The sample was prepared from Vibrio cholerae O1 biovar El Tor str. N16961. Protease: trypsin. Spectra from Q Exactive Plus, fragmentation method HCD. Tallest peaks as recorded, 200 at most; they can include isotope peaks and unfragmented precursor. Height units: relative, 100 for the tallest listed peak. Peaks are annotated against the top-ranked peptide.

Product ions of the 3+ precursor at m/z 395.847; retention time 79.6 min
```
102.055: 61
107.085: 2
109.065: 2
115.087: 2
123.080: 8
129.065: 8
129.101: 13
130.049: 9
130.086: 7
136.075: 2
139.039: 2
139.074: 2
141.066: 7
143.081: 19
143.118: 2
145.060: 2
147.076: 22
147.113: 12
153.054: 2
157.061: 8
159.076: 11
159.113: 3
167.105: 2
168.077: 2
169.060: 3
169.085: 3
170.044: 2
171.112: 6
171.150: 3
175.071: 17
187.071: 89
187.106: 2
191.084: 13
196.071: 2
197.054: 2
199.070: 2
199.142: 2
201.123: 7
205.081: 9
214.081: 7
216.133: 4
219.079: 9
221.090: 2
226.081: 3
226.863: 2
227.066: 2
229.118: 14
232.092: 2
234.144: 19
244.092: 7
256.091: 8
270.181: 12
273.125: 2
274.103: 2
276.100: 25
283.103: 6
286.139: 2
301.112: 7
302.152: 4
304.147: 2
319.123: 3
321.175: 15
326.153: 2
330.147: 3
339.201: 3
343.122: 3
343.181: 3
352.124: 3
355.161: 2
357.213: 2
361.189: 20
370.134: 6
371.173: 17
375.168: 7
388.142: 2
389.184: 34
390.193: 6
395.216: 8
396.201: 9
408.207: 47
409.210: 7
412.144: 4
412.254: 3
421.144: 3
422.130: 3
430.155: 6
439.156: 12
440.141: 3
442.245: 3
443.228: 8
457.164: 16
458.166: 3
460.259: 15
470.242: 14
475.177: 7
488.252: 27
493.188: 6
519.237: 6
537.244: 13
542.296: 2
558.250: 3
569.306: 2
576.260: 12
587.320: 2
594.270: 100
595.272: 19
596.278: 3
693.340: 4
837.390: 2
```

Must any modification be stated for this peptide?
No modifications to list.

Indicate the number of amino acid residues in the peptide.
Length: 13 residues.

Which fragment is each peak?
y1 +K at 147.113; y2 +S at 234.144; y3 +S at 321.175; y4 +S at 408.207; y5 +E at 537.244; y6 +G at 594.270; y7 +V at 693.340; y9 +GS at 837.390; b2 +SS at 175.071; b6 at 493.188; y1-H2O at 129.101; y1-NH3 at 130.086; y2-H2O at 216.133; y3-NH3 at 304.147; y4-H2O at 390.193; y5-H2O at 519.237; y6-H2O at 576.260; b2-H2O at 157.061; b3-H2O at 244.092; b5-H2O at 388.142; b6-H2O at 475.177; a2 at 147.076; int. SSG-H2O at 214.081; int. SSG at 232.092; int. GES-H2O at 256.091; int. GES at 274.103; int. VGE at 286.139; int. SSSG at 319.123; imm E at 102.055; y4 iso1 at 409.210; y6 iso1 at 595.272; y6 iso2 at 596.278

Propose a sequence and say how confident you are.
- SSSSGSVGESSSK 99%

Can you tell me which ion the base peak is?
The m/z 594.270 peak is y6, meaning the last 6 residues (GESSSK), charge 1+.

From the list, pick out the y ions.
y1, y2, y3, y4, y5, y6, y7 and y9.

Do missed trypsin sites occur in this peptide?
No.